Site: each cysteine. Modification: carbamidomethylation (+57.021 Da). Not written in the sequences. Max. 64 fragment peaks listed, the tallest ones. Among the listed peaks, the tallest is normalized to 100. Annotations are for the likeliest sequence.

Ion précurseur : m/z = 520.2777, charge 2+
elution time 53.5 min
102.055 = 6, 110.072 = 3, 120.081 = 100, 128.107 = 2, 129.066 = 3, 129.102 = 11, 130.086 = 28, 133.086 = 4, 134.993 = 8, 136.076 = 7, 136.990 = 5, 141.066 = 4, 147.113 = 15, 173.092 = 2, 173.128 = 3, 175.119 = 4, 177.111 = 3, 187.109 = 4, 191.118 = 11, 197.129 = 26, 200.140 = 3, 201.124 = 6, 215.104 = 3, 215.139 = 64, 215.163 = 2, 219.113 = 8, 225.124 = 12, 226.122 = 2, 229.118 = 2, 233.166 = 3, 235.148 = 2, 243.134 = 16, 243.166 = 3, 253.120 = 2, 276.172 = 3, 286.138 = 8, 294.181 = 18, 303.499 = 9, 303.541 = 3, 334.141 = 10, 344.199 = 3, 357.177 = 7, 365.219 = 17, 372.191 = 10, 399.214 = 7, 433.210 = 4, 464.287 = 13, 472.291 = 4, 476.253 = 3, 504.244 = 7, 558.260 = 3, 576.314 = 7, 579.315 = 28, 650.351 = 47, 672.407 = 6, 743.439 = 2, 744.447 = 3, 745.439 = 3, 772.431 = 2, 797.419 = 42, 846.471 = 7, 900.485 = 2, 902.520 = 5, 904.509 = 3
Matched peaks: 147.113 is y1 +K | 294.181 is y2 +F | 365.219 is y3 +A | 464.287 is y4 +V | 579.315 is y5 +D | 650.351 is y6 +A | 797.419 is y7 +F | 399.214 is y7²⁺ | 243.134 is b2 +EL | 129.102 is y1-H2O | 130.086 is y1-NH3 | 276.172 is y2-H2O | 225.124 is b2-H2O | 372.191 is b3-H2O | 558.260 is b5-H2O | 102.055 is a1 | 215.139 is a2 | 187.109 is int DV-CO | 191.118 is int FA-CO | 215.104 is int DV | 219.113 is int FA | 286.138 is int ADV | 334.141 is int FAD | 357.177 is int ADVA | 433.210 is int FADV | 120.081 is immonium F
Candidates:
#1 ELFADVAFK (99%)
Formula: C50H74N10O14 | Calculated monoisotopic mass: 1038.5386 Da | Precursor error: +2.2 ppm | Intensity explained: 75% | Precursor neutral mass: 1038.541 Da | Order not fixed by the main ion series: E1-L2

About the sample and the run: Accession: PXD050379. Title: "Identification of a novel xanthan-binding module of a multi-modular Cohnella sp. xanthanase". Species: Cohnella sp. Recorded for this sample: strain: 56 VKM B-36720; genome: JAZDQE000000000; material: culture supernatant (secretome); extract: in-gel tryptic digest. The proteins were cleaved with trypsin. Instrument: Q Exactive HF; fragmentation: HCD.